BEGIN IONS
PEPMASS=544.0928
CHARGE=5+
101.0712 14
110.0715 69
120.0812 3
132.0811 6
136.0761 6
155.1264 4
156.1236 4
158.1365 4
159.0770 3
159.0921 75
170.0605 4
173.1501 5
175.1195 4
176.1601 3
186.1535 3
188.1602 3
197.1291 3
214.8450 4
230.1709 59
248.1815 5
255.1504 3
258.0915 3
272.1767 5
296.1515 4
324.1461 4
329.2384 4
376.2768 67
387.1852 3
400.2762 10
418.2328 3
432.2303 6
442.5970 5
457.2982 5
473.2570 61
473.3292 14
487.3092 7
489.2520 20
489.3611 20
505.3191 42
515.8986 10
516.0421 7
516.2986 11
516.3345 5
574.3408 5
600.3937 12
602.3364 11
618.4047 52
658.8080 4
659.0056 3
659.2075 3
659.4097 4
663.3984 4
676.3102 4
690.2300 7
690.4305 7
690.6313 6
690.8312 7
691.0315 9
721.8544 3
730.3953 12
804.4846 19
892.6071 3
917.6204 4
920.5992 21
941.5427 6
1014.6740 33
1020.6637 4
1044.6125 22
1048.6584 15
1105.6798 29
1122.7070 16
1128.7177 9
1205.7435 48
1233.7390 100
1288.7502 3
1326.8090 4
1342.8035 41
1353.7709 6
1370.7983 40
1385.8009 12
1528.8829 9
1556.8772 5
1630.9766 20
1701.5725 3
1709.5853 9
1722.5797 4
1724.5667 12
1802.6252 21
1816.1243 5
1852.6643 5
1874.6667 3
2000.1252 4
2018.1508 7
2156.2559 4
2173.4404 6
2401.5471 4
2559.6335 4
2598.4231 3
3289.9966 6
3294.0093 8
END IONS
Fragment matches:
376.2768	y1
473.3292	y2
917.6204	y4
1014.6740	y5
1128.7177	y6
1288.7502	y7
1385.8009	y8
432.2303	b2
489.2520	b3
602.3364	b4
730.3953	b5
574.3408	a4
101.0712	imm. Q
159.0921	imm. W
230.1709	intact tag
Top candidate: (+229.16)-SDGLQWSAEQPC(+57.02)NPSK(+229.16)PK(+229.16)
ID confidence: secure
PTMs: a TMT 6/10/11-plex tag on the N-terminus, carbamidomethylation on C12, a TMT 6/10/11-plex tag on K16 and a TMT 6/10/11-plex tag on K18
Elemental formula: C110[13C]12H193N28[15N]3O36S
Theoretical neutral mass: 2715.4259 Da
Matched intensity: 26%
Cleavages seen: 11 of 17
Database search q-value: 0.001
Organism: Homo sapiens
Observed mass: 2715.428 Da
Order taken from the database: S1-D2, W6-Q10, S15-K16

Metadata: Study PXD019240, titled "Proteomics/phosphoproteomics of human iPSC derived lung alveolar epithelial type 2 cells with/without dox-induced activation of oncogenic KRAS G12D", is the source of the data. Biological source: Homo sapiens. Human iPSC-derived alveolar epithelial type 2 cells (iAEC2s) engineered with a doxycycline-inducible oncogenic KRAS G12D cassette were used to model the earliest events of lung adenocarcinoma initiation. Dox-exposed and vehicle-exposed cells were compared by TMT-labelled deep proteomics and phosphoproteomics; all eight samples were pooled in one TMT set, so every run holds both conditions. Recorded for this sample: strain: iPSC line with NKX2-1 GFP and SFTPC tdTomato reporters; material: iPSC-derived alveolar epithelial type 2 cells; genotype: doxycycline-inducible KRAS G12D in AAVS1; extract: whole proteome; tmt mix: doxycycline vs vehicle. The protease here was trypsin. Acquired on Q Exactive HF-X. The peak lists were processed by MaxQuant, which moves fragments of known charge to their 1+ m/z.